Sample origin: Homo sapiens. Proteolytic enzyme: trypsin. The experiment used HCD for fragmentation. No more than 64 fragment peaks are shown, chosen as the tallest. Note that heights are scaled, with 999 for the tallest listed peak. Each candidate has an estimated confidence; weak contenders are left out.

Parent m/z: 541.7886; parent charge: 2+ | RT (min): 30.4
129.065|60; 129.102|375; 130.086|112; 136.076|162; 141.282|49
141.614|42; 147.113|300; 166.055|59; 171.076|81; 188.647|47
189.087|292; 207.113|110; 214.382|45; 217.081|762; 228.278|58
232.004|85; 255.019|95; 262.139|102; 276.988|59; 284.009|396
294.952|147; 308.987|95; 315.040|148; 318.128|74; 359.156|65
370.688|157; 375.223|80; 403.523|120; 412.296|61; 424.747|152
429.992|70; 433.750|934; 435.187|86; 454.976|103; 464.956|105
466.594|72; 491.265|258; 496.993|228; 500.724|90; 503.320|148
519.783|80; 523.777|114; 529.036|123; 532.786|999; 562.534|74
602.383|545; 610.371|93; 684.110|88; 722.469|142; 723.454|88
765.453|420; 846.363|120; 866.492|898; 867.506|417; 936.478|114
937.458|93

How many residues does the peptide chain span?
The peptide is 9 residues long.

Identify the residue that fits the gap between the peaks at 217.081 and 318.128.
The spacing of 101.047 matches threonine (T), whose residue mass is 101.048.

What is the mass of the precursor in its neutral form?
Taking the proton mass 1.00728 off the m/z and then multiplying by 2 gives 1081.563 Da.

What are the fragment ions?
147.113 → y1 +K
262.139 → y2 +D
375.223 → y3 +L
503.320 → y4 +K
602.383 → y5 +V
765.453 → y6 +Y
866.492 → y7 +T
433.750 → y7^2
491.265 → y8^2 +D
217.081 → b2 +TD
318.128 → b3 +T
936.478 → b8
129.102 → y1-18
130.086 → y1-17
424.747 → y7-18^2
189.087 → a2
532.786 → prec-18^2
136.076 → immonium Y

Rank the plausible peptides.
- TDTYVKLDK, probability 0.99

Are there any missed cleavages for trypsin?
No cut occurred after K6, so the count is 1.